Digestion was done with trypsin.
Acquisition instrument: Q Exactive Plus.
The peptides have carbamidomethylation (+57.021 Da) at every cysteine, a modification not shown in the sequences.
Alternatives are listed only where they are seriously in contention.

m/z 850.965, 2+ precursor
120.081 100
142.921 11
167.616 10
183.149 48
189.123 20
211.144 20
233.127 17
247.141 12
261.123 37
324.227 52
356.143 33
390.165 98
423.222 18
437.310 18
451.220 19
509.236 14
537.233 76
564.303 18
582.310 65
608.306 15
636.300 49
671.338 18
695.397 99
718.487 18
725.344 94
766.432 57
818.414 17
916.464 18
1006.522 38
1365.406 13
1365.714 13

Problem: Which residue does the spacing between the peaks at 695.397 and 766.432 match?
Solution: With a residue mass of 71.037, alanine (A) matches the gap of 71.035.

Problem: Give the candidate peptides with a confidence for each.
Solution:
#1 EEPILLAPIPYEFVA (confident)

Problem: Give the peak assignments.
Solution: 120.081 is immonium F, 183.149 is internal PI-CO, 189.123 is y2, 211.144 is internal PI, 233.127 is internal PY-CO, 247.141 is internal FV, 261.123 is internal PY, 324.227 is internal PIL, 356.143 is b3, 390.165 is internal PYE, 437.310 is internal PILL, 451.220 is b4-H2O, 537.233 is internal PYEF, 564.303 is b5-H2O, 582.310 is b5, 636.300 is internal PYEFV, 695.397 is b6, 725.344 is y6, 766.432 is b7, 1006.522 is y9, 1365.714 is b12